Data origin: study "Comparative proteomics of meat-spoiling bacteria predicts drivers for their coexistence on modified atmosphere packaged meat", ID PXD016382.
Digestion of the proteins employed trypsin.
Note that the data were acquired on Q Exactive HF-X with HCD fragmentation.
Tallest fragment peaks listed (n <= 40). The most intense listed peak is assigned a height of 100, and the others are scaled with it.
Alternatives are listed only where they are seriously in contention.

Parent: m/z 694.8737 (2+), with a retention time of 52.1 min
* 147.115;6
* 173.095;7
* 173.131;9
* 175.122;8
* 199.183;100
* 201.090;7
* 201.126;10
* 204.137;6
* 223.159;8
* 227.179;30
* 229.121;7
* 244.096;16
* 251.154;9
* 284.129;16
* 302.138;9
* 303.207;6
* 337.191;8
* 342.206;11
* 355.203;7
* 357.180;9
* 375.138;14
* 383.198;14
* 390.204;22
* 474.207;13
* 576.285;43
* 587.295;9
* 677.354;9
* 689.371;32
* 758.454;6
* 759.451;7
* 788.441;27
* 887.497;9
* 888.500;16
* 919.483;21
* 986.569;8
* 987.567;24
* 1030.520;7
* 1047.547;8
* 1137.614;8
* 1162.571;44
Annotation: y1 +K at 147.12, y3 +NE at 390.20, y4 +W at 576.29, y5 +I at 689.37, y6 +V at 788.44, y7 +M at 919.48, y8 +Q at 1047.55, y9 +D at 1162.57, b2 +II at 227.18, b3 +D at 342.21, y8-NH3 at 1030.52, a2 at 199.18, int ID-CO at 201.13, int ID at 229.12, int DQ at 244.10, int IDQ at 357.18, int DQM at 375.14, int DQMV at 474.21
Best candidate: IIDQMVIWNEK
Match confidence: secure, 99%
Modified residues: none | Elemental formula: C63H101N15O18S | Monoisotopic mass: 1387.7170 Da | Precursor error: +11.4 ppm | Explained intensity: 67% | Cleavages seen: 8 of 10 | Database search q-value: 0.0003 | From protein: Diaminopimelate decarboxylase (lysA, A0A1D2KJ48) | Observed mass: 1387.733 Da | Order taken from the database: N9-E10